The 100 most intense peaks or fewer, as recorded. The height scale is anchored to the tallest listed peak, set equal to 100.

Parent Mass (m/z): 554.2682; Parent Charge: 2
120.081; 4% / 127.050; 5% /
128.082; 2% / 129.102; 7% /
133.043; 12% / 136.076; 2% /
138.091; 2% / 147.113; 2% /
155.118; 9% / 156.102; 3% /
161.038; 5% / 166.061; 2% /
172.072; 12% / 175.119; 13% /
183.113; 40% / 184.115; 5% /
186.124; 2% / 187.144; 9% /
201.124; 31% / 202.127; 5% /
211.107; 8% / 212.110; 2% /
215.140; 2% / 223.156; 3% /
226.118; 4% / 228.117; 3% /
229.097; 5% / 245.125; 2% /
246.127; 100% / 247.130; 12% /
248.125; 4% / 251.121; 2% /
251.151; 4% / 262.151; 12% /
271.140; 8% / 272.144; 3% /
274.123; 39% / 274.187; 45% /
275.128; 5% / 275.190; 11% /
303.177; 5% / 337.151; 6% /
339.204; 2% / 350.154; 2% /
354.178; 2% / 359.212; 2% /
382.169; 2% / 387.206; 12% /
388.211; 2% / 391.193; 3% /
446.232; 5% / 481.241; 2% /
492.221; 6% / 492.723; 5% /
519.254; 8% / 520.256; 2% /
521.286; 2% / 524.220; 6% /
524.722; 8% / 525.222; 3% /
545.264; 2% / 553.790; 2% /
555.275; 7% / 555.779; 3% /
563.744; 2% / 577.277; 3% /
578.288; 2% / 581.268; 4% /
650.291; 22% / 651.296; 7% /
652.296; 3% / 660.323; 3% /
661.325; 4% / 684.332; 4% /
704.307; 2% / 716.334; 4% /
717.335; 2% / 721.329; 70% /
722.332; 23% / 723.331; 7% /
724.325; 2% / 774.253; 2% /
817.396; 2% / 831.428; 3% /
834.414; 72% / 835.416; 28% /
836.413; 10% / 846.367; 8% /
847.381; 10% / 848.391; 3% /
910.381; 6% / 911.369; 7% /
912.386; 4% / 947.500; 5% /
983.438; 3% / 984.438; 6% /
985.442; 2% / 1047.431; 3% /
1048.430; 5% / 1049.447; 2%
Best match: C(cam)LIAMQESR (0.99)
Mods: carbamidomethylation on C1
Chemical formula: C44H78N14O15S2
Monoisotopic mass: 1106.5213 Da
Mass error: +0.5 ppm
Explained intensity: 54%
Interpreted peaks:
* 175.12 = y1
* 262.15 = y2
* 391.19 = y3
* 519.25 = y4
* 650.29 = y5
* 721.33 = y6
* 834.41 = y7
* 947.50 = y8
* 274.12 = b2
* 387.21 = b3
* 245.13 = y2-NH3
* 251.12 = y4-H2O²⁺
* 704.31 = y6-NH3
* 817.40 = y7-NH3
* 133.04 = a1
* 246.13 = a2
* 359.21 = a3
* 545.26 = prec-H2O²⁺
* 247.13 = a2 13C
* 275.13 = b2 13C
* 388.21 = b3 13C
* 520.26 = y4 13C
* 651.30 = y5 13C
* 652.30 = y5 13C2
* 722.33 = y6 13C
* 723.33 = y6 13C2
* 835.42 = y7 13C
* 836.41 = y7 13C2

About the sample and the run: The sample was taken from Dicentrarchus labrax. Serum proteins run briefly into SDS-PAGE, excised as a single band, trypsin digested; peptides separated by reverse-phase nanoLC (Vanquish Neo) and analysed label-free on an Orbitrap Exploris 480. Recorded for this sample: material: blood serum. Peptides were produced with trypsin as the protease. The peptides were measured on Orbitrap Exploris 480.